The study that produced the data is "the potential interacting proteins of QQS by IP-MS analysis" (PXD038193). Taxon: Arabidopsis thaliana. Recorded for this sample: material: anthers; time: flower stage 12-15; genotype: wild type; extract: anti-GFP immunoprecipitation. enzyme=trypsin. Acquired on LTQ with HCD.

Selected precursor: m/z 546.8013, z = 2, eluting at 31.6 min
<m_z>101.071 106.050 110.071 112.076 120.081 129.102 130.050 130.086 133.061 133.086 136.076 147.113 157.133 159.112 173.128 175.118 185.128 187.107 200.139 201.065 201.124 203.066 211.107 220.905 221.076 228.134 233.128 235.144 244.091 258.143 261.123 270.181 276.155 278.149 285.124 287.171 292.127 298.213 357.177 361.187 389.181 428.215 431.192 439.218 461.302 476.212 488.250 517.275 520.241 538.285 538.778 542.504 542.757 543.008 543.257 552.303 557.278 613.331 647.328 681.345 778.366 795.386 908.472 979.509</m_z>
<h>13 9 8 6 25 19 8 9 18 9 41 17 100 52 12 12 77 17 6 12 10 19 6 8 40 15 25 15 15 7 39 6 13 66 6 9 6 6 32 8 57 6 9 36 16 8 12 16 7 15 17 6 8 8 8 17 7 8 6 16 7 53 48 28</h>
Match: LAINEIYEK (confident)
Elemental formula: C50H81N11O16
Error: +1.6 ppm
Matched intensity: 45%
Cleavages seen: 8 of 8
Termini: one end was not made by the enzyme
Assigned peaks:
147.113	y1
276.155	y2
439.218	y3
552.303	y4
681.345	y5
795.386	y6
908.472	y7
979.509	y8
185.128	b2
298.213	b3
129.102	y1-18
130.086	y1-17
258.143	y2-18
778.366	y6-17
157.133	a2
538.285	precursor-17(2+)
357.177	INE internal
428.215	AINE internal
520.241	NEIY internal
136.076	immonium Y